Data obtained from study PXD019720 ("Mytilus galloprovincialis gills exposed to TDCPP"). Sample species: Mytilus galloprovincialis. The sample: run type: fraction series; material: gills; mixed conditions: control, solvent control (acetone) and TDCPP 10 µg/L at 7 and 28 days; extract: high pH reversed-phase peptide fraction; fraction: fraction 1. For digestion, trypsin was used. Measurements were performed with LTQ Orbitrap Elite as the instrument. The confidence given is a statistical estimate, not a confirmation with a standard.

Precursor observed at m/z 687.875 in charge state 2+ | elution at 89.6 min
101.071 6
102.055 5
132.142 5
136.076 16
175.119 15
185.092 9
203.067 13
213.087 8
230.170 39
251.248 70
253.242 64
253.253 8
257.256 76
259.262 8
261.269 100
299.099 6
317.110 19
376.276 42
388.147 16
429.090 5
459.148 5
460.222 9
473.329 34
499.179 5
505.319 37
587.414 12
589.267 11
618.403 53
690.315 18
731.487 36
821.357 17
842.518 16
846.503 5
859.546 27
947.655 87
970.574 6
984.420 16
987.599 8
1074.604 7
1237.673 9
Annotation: 376.28 (y1), 505.32 (y2), 618.40 (y3), 731.49 (y4), 859.55 (y5), 987.60 (y6), 203.07 (b2), 317.11 (b3), 388.15 (b4), 842.52 (y5-NH3), 970.57 (y6-NH3), 299.10 (b3-H2O), 499.18 (b5-NH3), 101.07 (imm. Q), 102.06 (imm. E), 230.17 (tag ion)
ID: SDNAQQLLEK(+229.16)
Est. probability: 0.99
Molecular formula: C55[13C]4H100N15[15N]O21
Calculated mass: 1373.7353 Da
Bonds covered: 8 of 9
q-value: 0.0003
Neutral mass: 1373.735 Da